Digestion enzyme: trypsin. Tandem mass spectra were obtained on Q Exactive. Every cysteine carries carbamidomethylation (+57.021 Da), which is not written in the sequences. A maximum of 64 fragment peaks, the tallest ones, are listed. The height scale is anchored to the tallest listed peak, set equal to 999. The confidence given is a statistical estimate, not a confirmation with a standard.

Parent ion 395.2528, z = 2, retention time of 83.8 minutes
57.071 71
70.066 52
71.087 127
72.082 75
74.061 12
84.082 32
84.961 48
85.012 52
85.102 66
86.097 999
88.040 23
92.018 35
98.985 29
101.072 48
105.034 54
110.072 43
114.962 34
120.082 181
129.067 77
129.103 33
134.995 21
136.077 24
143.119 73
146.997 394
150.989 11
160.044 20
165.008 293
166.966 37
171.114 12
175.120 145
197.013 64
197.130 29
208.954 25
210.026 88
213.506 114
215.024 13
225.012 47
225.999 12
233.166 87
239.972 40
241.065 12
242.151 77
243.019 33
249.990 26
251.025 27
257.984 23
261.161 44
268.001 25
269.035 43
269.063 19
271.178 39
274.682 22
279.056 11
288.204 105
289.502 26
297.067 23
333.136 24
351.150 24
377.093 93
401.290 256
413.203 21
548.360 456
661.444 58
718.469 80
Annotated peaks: [(86.097, "immonium L/I"), (101.072, "a2"), (120.082, "immonium F"), (129.067, "b2"), (143.119, "internal GL-CO"), (171.114, "internal GL"), (175.120, "y1"), (233.166, "internal LF-CO"), (242.151, "b3"), (261.161, "internal LF"), (271.178, "y2-NH3"), (274.682, "y4^2+"), (288.204, "y2"), (401.290, "y3"), (548.360, "y4"), (661.444, "y5"), (718.469, "y6")]
Match: AGLFIIR, very high, 99%
Mods: none
Molecular formula: C38H64N10O8
Theoretical neutral mass: 788.4909 Da
Explained intensity: 53%
Cleavages seen: 6 of 6
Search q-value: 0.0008
Order taken from the database: none